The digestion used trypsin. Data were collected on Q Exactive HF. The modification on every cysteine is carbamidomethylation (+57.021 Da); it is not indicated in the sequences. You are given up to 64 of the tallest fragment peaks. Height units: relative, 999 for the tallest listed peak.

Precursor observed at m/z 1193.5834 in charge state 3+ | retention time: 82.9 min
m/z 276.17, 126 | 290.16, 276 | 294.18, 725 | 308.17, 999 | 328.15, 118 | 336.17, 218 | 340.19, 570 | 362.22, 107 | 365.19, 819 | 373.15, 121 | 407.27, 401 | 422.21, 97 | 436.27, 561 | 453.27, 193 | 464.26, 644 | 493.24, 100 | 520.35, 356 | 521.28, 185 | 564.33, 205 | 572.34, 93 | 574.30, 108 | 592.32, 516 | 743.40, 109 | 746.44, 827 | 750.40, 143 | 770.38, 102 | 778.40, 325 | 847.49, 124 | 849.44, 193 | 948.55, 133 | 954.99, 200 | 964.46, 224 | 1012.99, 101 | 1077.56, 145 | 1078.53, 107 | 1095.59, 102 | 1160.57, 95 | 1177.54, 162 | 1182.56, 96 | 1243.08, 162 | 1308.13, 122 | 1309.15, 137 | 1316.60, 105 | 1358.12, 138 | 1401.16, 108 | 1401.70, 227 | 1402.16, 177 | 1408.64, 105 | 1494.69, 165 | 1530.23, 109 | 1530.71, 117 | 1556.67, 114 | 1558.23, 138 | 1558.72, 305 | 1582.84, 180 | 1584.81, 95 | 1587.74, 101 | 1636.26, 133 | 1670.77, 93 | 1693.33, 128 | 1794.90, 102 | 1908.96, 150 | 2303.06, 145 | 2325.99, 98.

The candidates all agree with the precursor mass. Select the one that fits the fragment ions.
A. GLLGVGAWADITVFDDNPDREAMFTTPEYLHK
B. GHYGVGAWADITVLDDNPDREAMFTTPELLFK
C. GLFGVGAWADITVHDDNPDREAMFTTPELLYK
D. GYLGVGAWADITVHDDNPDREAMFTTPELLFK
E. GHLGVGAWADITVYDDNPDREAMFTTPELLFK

E, namely GHLGVGAWADITVYDDNPDREAMFTTPELLFK.

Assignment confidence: 0.98
Fragment matches:
* 308.17 = b3
* 746.44 = y6
* 365.19 = b4
* 294.18 = y2
* 464.26 = b5
* 340.19 = internal PEL
* 436.27 = a5
* 592.32 = b7
* 407.27 = y3
* 520.35 = y4
* 778.40 = b8
* 1558.72 = y27++ isotope
* 290.16 = b3-H2O
* 964.46 = b10
* 564.33 = a7
* 954.99 = y16++
* 453.27 = internal PELL
* 849.44 = b9
* 521.28 = b6
* 1582.84 = y13
* 1243.08 = y21-NH3++
* 1908.96 = y16
* 1077.56 = b11
* 750.40 = a8
* 1558.23 = y27++
* 1358.12 = b25-NH3++
* 1636.26 = y29++
* 948.55 = y8
* 276.17 = y2-H2O
* 847.49 = y7
* 1308.13 = y22++
* 373.15 = internal WAD
* 328.15 = internal TPE
* 1530.23 = b28++
* 1401.16 = y24++
* 574.30 = b7-H2O
* 1408.64 = b26-NH3++
* 1095.59 = y9
* 1794.90 = y15
* 1160.57 = b12-H2O
* 1670.77 = b16